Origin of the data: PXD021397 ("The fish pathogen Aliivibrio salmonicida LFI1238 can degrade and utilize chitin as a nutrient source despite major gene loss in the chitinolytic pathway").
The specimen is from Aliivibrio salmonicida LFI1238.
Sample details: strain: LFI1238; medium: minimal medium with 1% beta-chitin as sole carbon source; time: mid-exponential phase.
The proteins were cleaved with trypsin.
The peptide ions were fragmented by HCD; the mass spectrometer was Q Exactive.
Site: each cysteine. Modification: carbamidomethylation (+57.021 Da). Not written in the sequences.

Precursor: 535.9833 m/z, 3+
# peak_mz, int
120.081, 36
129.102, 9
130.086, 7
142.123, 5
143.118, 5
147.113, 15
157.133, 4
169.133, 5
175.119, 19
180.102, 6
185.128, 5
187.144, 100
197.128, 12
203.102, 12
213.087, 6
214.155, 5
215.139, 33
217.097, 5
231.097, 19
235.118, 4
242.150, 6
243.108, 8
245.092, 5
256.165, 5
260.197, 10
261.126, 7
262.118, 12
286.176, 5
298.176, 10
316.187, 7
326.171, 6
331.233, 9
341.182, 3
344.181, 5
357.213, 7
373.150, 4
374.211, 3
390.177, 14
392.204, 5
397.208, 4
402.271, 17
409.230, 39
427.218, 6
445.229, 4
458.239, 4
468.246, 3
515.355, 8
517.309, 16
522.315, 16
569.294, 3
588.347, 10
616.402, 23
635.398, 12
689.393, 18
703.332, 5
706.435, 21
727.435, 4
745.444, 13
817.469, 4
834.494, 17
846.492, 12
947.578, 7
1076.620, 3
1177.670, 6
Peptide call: TLTITEIQALLPHR
How sure: confident
Other contenders: n/a
Modified residues: none
Calculated mass: 1604.9250 Da
Precursor error: +1.9 ppm
Share of listed intensity explained: 54%
Backbone bonds with an ion: 11 of 13
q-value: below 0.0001
Protein match: 3-hydroxyacyl-[acyl-carrier-protein] dehydratase FabZ (fabZ, B6EJW9)
Residues whose order the peaks leave open: T1-L2, P12-H13
Interpreted peaks: {"int(AL-CO)": 157.133, "y1": 175.119, "int(AL)": 185.128, "a2": 187.144, "b2-H2O": 197.128, "int(TE-CO)": 203.102, "int(TE-H2O)": 213.087, "int(IQ-CO)": 214.155, "b2": 215.139, "int(TE)": 231.097, "int(PH)": 235.118, "int(IQ)": 242.150, "b3-H2O": 298.176, "b3": 316.187, "int(ITE-H2O)": 326.171, "int(ITE)": 344.181, "y3-NH3": 392.204, "y3": 409.230, "int(TITE)": 445.229, "y4": 522.315, "y5": 635.398, "y6": 706.435, "y7-NH3": 817.469, "y7": 834.494, "y8": 947.578, "y9": 1076.620, "y10": 1177.670}
Likely also present: FNQIGSLTETLAAIK, 3+, precursor 535.97. Ions: y1 147.113, y2 260.197, b2 262.118, y3 331.233, b3 390.177, y4 402.271, y5 515.355, y6 616.402, y7 745.444, y8 846.492